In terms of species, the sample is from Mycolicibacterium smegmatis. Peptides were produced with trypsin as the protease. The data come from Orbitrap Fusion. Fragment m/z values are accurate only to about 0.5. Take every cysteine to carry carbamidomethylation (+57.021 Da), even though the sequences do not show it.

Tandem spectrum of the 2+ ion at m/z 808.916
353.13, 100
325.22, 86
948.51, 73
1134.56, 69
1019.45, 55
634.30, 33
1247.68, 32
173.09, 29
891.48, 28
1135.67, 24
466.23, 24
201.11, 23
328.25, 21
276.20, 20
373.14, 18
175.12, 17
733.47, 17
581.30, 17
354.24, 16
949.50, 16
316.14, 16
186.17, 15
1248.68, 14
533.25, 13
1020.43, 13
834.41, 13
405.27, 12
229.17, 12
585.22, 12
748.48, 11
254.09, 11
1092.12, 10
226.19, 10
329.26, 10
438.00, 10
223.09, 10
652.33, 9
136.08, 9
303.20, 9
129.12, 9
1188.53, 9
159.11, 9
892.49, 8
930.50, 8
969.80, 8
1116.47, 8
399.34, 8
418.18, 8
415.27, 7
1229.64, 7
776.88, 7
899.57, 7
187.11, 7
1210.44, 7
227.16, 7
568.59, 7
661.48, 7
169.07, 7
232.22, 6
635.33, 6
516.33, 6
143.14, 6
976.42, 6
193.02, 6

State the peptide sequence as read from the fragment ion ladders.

The precursor has m/z 808.916 and charge 2+, which gives a neutral mass of 1615.817 Da.

y ladder, read from the C-terminal end, beginning with water plus a proton (19.018):
y1 175.12: +156.10 = R
y2 276.20: +101.08 = T
y3 405.27: +129.07 = E
y4 533.25: +127.98 = K/Q
y5 634.30: +101.05 = T
y6 733.47: +99.17 = V
y7 834.41: +100.94 = T
y8 891.48: +57.07 = G
y9 948.51: +57.03 = G
y10 1019.45: +70.94 = A
y11 1134.56: +115.11 = D
y12 1247.68: +113.12 = L/I
From the last y ion to the whole peptide (MH+): 369.14 = a gap of unknown composition

Combined: [369.14]LDAGGTVT(K/Q)ETR. These steps give only the mass of each gap. L is written for L/I.

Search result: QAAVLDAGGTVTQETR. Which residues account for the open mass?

QAAV weighs 369.201, for the gap of 369.14.
Its calculated mass is 1615.817 Da, and the precursor gives 1615.817.

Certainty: high
Matched peaks: 175.12 y1, 254.09 b3-17, 276.20 y2, 353.13 b4-17, 354.24 b4-17+i, 405.27 y3, 466.23 b5-17, 516.33 y4-17, 533.25 y4, 581.30 b6-17, 634.30 y5, 635.33 y5+i, 652.33 b7-17, 733.47 y6, 834.41 y7, 891.48 y8, 892.49 y8+i, 930.50 y9-18, 948.51 y9, 949.50 y9+i, 1019.45 y10, 1020.43 y10+i, 1116.47 y11-18, 1134.56 y11, 1135.67 y11+i, 1229.64 y12-18, 1247.68 y12, 1248.68 y12+i